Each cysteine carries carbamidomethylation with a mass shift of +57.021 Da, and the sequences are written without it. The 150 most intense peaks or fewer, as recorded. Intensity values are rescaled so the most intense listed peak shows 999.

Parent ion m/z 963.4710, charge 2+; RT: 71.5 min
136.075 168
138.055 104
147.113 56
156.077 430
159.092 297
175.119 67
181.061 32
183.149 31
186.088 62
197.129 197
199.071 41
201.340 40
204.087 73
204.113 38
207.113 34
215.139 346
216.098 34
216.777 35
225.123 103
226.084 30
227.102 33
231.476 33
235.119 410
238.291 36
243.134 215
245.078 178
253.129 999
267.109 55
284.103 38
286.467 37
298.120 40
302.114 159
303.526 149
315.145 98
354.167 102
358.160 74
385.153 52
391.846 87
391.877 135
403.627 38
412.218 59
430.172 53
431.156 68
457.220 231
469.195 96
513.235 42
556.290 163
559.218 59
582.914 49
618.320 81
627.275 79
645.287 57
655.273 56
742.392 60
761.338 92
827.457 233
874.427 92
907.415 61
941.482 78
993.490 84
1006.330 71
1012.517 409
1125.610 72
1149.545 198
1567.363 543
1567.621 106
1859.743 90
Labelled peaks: y1 (156.08), imm W (159.09), internal AN (186.09), a2 (215.14), b2-18 (225.12), y2-18 (235.12), b2 (243.13), internal ED (245.08), y2 (253.13), internal DW (302.11), internal WQ (315.15), b3-18 (354.17), internal LED (358.16), internal DWQ (430.17), internal EDW (431.16), y4 (457.22), b4-18 (469.20), y5 (556.29), internal EDWQ (559.22), y12-18^2+ (618.32), b5-18 (655.27), y8 (827.46), y9 (941.48), y10 (1012.52), y11 (1125.61)
Candidate peptides:
#1 ELEDWQIANGTIVGFPH (very high)
Modifications: none; Chemical formula: C88H128N22O27; Calculated monoisotopic mass: 1924.9319 Da; Explained intensity: 60%; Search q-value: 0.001; Protein: Glutamate dehydrogenase (G4LYZ1); Protein positions: 322-338; Specificity: one end was not made by the enzyme

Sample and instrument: Sampled organism(s): Schistosoma mansoni. Conditions of this sample: material: esophageal fragment; time: adult, 45 days after mouse infection. Digestion: trypsin.